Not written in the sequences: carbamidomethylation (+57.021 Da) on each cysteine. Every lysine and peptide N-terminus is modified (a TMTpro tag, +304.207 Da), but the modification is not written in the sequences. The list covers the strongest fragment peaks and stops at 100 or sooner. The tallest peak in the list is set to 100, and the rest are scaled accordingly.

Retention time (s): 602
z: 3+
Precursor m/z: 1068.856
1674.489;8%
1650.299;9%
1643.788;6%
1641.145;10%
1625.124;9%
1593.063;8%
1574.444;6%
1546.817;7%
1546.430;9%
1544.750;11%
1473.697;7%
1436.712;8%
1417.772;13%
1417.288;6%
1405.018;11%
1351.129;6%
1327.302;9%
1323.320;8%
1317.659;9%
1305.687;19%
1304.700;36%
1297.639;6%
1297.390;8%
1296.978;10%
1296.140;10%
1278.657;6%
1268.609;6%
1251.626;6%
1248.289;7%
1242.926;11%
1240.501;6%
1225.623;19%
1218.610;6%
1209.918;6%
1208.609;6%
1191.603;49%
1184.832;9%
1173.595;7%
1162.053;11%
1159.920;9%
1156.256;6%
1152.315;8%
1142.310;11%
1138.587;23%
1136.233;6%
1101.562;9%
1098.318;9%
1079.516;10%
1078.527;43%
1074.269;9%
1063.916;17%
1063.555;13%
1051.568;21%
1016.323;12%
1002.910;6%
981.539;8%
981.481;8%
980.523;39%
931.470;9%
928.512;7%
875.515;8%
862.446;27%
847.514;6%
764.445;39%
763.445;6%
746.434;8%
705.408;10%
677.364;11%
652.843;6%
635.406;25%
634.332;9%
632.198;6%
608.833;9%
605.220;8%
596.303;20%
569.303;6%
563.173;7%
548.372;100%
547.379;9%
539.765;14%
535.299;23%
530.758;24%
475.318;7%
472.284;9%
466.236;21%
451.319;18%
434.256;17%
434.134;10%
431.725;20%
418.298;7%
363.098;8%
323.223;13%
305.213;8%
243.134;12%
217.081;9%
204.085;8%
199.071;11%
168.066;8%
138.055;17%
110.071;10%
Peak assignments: 451.319 -> y(1); 548.372 -> y(2); 635.406 -> y(3); 764.445 -> y(4); 980.523 -> y(6); 1051.568 -> y(7); 1138.587 -> y(8); 1225.623 -> y(9); 434.256 -> b(1); 634.332 -> b(3); 862.446 -> b(5); 1078.527 -> b(7); 1191.603 -> b(8); 1304.700 -> b(9); 1417.772 -> b(10); 1546.817 -> b(11); 746.434 -> y(4)-H2O; 1278.657 -> y(10)-H2O; 931.470 -> b(6)-H2O; 1173.595 -> b(8)-H2O; 199.071 -> internal SE-H2O; 217.081 -> internal SE; 243.134 -> internal EL; 363.098 -> internal SCD; 434.134 -> internal SCDA; 305.213 -> tag ion
Call: EAELDSELIIESCDASSASEESPK
Probability correct: 0.99
PTMs: only the fixed ones; Share of listed intensity explained: 45%; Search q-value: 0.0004; From protein: Reticulon-1 (RTN1, Q16799); Protein positions: 459-482; Observed mass: 3203.546 Da; Order not shown by the fragments: A2-E3, L4-D5, S6-E7, S12-A15, S19-E20

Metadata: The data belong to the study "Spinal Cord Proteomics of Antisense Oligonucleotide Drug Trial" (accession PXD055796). The sample analysed here came from Homo sapiens. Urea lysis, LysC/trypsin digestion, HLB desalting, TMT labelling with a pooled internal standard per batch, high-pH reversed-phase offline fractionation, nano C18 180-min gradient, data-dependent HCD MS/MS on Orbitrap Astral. Experimental condition: run type: fraction series; material: spinal cord tissue; extract: high-pH reversed-phase peptide fraction; fraction: 28. The digestion used trypsin. Recorded with HCD fragmentation (instrument: Orbitrap Astral).